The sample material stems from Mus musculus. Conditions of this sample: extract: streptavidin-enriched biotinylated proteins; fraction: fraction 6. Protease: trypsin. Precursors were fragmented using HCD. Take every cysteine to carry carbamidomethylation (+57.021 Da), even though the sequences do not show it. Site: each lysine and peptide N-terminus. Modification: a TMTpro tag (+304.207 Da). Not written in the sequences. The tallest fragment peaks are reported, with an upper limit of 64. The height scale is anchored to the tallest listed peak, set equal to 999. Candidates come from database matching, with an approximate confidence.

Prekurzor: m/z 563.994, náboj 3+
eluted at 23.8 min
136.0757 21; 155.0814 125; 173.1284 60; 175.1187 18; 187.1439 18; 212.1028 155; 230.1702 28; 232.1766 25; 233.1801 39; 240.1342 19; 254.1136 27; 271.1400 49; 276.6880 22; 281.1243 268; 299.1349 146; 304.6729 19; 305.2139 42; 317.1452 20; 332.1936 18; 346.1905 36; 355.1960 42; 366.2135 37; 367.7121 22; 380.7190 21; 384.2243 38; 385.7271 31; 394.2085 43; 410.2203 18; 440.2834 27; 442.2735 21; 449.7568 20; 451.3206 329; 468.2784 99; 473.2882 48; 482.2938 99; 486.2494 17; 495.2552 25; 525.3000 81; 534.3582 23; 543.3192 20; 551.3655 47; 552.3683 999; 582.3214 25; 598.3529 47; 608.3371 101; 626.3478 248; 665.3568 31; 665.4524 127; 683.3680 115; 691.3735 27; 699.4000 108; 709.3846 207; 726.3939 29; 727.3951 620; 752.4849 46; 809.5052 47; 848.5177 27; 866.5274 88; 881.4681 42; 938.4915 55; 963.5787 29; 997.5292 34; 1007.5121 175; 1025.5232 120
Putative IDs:
#1 YGTTPGGSITK: 0.99
Share of listed intensity explained: 77%; Bond coverage: 10 of 10; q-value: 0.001; Species: Mus musculus; Residues whose order the peaks leave open: none
Fragment annotation: 136.0757 Y immonium | 155.0814 internal PG | 212.1028 internal PGG | 276.6880 y2++ | 299.1349 internal PGGS | 305.2139 intact tag | 440.2834 a1+ | 451.3206 y1+ | 468.2784 b1+ | 473.2882 y7-H2O++ | 482.2938 y7++ | 525.3000 b2+ | 534.3582 y2-H2O+ | 552.3683 y2+ | 598.3529 a3+ | 608.3371 b3-H2O+ | 626.3478 b3+ | 665.4524 y3+ | 699.4000 a4+ | 709.3846 b4-H2O+ | 727.3951 b4+ | 752.4849 y4+ | 809.5052 y5+ | 848.5177 y6-H2O+ | 866.5274 y6+ | 881.4681 b6+ | 938.4915 b7+ | 963.5787 y7+ | 997.5292 a8+ | 1007.5121 b8-H2O+ | 1025.5232 b8+